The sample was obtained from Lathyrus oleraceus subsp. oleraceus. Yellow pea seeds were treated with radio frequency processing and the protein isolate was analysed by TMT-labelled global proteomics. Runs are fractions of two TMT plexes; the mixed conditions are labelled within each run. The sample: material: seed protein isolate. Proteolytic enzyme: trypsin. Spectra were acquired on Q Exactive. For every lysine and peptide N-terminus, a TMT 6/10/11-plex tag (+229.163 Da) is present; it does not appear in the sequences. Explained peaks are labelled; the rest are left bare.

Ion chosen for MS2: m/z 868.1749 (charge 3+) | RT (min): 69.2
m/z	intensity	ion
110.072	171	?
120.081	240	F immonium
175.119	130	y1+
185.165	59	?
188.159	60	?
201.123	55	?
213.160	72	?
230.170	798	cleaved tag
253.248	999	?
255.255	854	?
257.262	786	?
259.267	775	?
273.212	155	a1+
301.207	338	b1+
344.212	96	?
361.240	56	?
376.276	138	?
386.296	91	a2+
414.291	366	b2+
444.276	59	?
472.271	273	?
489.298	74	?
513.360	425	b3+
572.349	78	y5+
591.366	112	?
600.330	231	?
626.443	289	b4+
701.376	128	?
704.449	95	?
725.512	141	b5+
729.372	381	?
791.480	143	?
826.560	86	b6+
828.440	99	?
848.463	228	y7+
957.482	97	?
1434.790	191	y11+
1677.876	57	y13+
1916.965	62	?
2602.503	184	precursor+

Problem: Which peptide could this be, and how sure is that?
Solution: AIVIVTVNEGKGDFELVGQR (confident)

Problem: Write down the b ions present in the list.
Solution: b1, b2, b3, b4, b5 and b6.

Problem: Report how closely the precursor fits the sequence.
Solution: We calculate m/z 868.1705, so the error is +5.1 ppm.

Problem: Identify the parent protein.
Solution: Provicilin (P02855, Pisum sativum), residues 119 to 138 (other genes whose proteins hold it: 7).